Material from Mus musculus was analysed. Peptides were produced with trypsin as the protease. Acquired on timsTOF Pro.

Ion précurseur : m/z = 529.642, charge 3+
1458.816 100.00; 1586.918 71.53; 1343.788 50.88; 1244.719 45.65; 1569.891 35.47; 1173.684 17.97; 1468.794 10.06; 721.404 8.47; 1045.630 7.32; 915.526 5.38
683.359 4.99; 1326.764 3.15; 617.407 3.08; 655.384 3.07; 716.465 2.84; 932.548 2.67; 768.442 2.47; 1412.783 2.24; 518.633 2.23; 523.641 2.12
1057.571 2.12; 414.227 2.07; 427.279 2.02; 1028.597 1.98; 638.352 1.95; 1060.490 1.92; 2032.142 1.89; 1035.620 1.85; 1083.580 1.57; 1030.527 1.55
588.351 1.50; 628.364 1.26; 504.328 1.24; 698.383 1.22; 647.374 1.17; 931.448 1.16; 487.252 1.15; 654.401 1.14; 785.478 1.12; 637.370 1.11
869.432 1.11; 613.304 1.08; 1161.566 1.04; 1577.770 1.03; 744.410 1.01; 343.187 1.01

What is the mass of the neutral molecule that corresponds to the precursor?
1585.904 Da, where the mass equals 3 times (m/z − 1.00728).

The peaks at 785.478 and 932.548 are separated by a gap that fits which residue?
The two peaks differ by 147.070; this matches phenylalanine (F), residue mass 147.068.

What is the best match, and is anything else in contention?
KDVAQIFNNILRR (confident)

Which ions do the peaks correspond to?
414.227 = b4; 427.279 = y3-NH3; 523.641 = prec-H2O+++; 637.370 = b6-H2O; 638.352 = b6-NH3; 654.401 = y5-NH3; 655.384 = b6; 698.383 = b12-NH3++; 721.404 = y12-NH3++; 768.442 = y6-NH3; 785.478 = y6; 915.526 = y7-NH3; 932.548 = y7; 1028.597 = y8-NH3; 1030.527 = b9; 1045.630 = y8; 1173.684 = y9; 1244.719 = y10; 1326.764 = y11-NH3; 1343.788 = y11; 1412.783 = b12; 1458.816 = y12; 1586.918 = prec

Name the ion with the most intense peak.
The ion at m/z 1458.816 is y12, corresponding to the last 12 residues (DVAQIFNNILRR), charge 1+.

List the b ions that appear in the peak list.
b4, b6, b9 and b12.

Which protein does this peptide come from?
Calcium-binding protein 39 (Cab39, Q06138), residues 96 to 108.